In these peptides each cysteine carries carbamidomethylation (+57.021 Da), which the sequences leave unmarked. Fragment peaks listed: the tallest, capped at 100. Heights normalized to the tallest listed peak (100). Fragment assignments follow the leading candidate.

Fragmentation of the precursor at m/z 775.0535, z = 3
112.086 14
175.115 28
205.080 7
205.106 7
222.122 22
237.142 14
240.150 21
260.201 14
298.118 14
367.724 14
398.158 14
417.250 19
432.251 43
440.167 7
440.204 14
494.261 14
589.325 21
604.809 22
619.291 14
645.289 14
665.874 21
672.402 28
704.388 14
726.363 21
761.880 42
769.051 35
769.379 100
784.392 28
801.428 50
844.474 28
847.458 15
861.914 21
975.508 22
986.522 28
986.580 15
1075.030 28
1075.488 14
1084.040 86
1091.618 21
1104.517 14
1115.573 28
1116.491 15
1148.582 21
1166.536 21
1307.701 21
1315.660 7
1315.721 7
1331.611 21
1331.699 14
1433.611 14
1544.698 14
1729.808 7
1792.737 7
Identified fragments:
367.724  y5(2+)
432.251  y6(2+)
604.809  y9(2+)
726.363  y11(2+)
761.880  y12(2+)
861.914  y14(2+)
1084.040  y18(2+)
672.402  b6
801.428  b7
986.522  b9
1115.573  b10
1331.611  b12
1075.030  b18(2+)
589.325  y4-17
975.508  y7-17
784.392  b7-17
769.051  precursor-18(3+)
769.379  precursor-17(3+)
Top hit: RPLAYAEANESEEEKQFRR, probability 0.99
Calculated monoisotopic mass: 2322.1353 Da | Precursor error: +1.5 ppm | Explained intensity: 55% | Bonds covered: 11 of 18 | Precursor neutral mass: 2322.139 Da | Stretches of unproven order: P2-Y5, S11-E12, K15-R18

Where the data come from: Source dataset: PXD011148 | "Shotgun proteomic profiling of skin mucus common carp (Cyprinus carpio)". Organism(s): Cyprinus carpio. Sample conditions: material: skin mucus; treatment: Ichthyophthirius multifiliis exposure by cohabitation; time: 1 day post-exposure; group: exposed 1 day. Proteolysis was carried out with trypsin. What were the spectra measured on? TripleTOF 5600.